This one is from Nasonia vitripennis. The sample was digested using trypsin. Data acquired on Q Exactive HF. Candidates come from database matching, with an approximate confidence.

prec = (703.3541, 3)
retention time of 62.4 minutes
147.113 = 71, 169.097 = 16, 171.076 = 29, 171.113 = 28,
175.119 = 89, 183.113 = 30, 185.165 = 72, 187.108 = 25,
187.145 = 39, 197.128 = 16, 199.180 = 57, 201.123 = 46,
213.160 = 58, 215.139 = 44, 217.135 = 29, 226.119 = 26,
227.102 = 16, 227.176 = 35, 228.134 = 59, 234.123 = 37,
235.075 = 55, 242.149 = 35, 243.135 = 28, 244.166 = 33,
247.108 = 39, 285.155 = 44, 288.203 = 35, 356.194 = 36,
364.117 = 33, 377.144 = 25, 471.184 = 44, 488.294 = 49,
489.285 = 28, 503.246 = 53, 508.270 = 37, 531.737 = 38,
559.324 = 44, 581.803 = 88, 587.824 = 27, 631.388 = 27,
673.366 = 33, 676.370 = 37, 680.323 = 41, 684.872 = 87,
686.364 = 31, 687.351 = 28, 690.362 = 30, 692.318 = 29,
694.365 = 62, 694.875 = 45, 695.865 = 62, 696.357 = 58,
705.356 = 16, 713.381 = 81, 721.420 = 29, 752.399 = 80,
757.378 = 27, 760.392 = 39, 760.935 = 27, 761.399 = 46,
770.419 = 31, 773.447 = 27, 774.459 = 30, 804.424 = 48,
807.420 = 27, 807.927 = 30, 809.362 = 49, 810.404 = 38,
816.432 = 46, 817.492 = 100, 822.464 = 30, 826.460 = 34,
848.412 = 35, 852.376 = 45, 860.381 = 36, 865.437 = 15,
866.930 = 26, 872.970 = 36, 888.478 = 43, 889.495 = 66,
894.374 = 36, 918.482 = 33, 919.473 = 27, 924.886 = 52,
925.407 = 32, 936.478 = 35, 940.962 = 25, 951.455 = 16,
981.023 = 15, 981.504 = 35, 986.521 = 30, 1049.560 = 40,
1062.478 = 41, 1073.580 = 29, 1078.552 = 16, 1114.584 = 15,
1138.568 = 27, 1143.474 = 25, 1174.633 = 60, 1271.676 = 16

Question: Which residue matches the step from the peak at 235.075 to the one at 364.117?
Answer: The gap amounts to 129.042; the matching residue is glutamate (E) at residue mass 129.043.

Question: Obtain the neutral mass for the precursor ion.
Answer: 2107.040 Da, calculated as (m/z − 1.00728) × 3.

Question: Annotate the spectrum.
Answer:
- 175.119: y1
- 288.203: y2
- 559.324: y5
- 773.447: y7
- 888.478: y8
- 1073.580: y10
- 1174.633: y11
- 587.824: y11++
- 752.399: y14++
- 816.432: y15++
- 872.970: y16++
- 981.023: y18++
- 235.075: b2
- 364.117: b3
- 807.420: y15-H2O++
- 807.927: y15-NH3++
- 171.076: b2-CH4SO

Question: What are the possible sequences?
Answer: M(+15.99)SELQDTITGKDTLAAELR [99%]

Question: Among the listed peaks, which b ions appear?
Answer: b2 and b3.

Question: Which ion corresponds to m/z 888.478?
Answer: The peak at m/z 888.478 comes from y8, that is, the last 8 residues (DTLAAELR), charge 1+.

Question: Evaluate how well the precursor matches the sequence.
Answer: By calculation the m/z is 703.3562, which means an error of -3.0 ppm.